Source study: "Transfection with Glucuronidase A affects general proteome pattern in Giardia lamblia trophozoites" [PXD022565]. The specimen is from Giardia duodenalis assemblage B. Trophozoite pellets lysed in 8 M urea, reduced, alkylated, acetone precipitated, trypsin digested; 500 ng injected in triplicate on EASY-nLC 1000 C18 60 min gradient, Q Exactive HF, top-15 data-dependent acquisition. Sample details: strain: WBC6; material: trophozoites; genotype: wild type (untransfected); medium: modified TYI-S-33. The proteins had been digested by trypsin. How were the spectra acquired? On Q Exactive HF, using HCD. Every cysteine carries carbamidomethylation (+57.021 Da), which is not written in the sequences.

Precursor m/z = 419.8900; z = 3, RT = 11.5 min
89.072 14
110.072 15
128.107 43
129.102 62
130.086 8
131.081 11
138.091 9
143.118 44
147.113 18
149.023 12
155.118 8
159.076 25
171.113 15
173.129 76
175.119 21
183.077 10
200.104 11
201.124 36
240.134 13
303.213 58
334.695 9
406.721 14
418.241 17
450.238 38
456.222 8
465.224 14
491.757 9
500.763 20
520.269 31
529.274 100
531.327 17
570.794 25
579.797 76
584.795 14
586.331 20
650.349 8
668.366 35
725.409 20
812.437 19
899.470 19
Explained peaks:
ion	m/z
Imm-H	110.072
y1-18	129.102
y1-17	130.086
int. TG-28	131.081
y1	147.113
int. TG	159.076
a2	173.129
b2	201.124
b3-18	240.134
y2	303.213
y5^2	334.695
y7^2	406.721
y3	418.241
y8^2	450.238
y9-18^2	491.757
y9^2	500.763
y10-18^2	520.269
y10^2	529.274
y4	531.327
y11-18^2	570.794
y11^2	579.797
y6	725.409
y7	812.437
y8	899.470
Interpretation: VTGTSSGHIDRK
Probability: 99%
Molecular formula: C51H88N18O19
Precursor error: +0.7 ppm
Intensity explained: 72%
Bond coverage: 11 of 11
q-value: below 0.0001
Precursor neutral mass: 1256.648 Da